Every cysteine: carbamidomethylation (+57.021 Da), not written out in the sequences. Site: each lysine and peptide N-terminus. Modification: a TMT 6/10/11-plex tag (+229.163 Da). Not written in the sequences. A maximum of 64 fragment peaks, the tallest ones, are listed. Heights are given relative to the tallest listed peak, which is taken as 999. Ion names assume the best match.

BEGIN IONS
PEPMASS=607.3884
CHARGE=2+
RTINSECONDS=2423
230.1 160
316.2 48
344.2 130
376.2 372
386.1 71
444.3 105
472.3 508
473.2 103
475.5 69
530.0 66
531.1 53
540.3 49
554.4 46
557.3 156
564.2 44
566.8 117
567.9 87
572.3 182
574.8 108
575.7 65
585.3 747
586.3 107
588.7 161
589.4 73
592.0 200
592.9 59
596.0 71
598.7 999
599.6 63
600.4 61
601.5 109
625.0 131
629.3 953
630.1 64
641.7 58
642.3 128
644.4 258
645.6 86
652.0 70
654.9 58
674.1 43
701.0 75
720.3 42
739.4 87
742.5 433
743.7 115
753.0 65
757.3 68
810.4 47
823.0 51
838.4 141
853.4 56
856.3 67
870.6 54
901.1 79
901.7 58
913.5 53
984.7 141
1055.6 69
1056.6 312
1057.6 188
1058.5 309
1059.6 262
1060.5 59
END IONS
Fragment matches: y1 376.2, y3 572.3, y4 629.3, y5 742.5, y6 870.6, b1 344.2, b2 472.3, b3 585.3, b4 642.3, b5 739.4, b6 838.4, y3-H2O 554.4, y6-NH3 853.4, a1 316.2, a2 444.3, a3 557.3, a6 810.4, precursor-H2O^2 598.7, b2 13C 473.2, b3 13C 586.3
Candidate peptides: {"NQIGPVK": 0.99}
Monoisotopic mass: 1212.7596 Da | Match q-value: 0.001 | Protein: Nidogen-2 (NID2, Q14112) | Location: 746-752 | Cleavage: one end was not made by the enzyme | Stretches of unproven order: none

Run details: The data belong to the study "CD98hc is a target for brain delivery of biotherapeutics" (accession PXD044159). This sample is of Homo sapiens origin. Enzymatic digestion was performed using trypsin. The measurements used Orbitrap Fusion as the mass spectrometer and CID for fragmentation. Fragment tolerance: 0.5 m/z.